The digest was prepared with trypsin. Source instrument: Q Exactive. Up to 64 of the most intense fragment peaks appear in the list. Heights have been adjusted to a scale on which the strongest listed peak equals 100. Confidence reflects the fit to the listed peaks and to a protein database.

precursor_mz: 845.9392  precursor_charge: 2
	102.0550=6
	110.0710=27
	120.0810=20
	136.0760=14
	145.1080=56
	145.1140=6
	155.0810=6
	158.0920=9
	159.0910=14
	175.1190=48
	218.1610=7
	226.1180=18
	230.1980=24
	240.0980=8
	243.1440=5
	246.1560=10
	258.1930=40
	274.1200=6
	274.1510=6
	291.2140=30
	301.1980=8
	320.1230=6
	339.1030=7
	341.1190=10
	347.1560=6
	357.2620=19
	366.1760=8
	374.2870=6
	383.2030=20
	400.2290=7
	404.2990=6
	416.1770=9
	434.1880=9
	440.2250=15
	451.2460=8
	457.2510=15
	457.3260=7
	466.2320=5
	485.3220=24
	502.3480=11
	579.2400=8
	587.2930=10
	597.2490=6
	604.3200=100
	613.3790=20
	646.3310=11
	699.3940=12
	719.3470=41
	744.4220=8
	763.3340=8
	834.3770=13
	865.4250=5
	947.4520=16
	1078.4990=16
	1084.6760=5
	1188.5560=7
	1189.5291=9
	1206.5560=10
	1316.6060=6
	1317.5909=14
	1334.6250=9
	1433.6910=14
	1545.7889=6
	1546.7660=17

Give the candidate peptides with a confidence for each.
(+144.10)-LVQQMLDDFGPQR (0.99)

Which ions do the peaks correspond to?
Imm-F	120.0810
cleaved tag	145.1080
GP internal	155.0810
y1-NH3	158.0920
y1	175.1190
PQ internal	226.1180
a1	230.1980
b1	258.1930
DFG internal	320.1230
b2	357.2620
y3-NH3	383.2030
y3	400.2290
y4-NH3	440.2250
y4	457.2510
a3	457.3260
b3	485.3220
y5-NH3	587.2930
y5	604.3200
b4	613.3790
y6	719.3470
b5	744.4220
y7	834.3770
y8	947.4520
y9	1078.4990
y10-H2O	1188.5560
y10-NH3	1189.5291
y10	1206.5560
y11-H2O	1316.6060
y11-NH3	1317.5909
y11	1334.6250
y12	1433.6910

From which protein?
Uroporphyrinogen decarboxylase (Urod, P70697), residues 320 to 332.

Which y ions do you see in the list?
y1, y3, y4, y5, y6, y7, y8, y9, y10, y11 and y12.

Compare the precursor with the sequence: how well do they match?
Since the calculated m/z is 845.9388, the error works out to +0.5 ppm.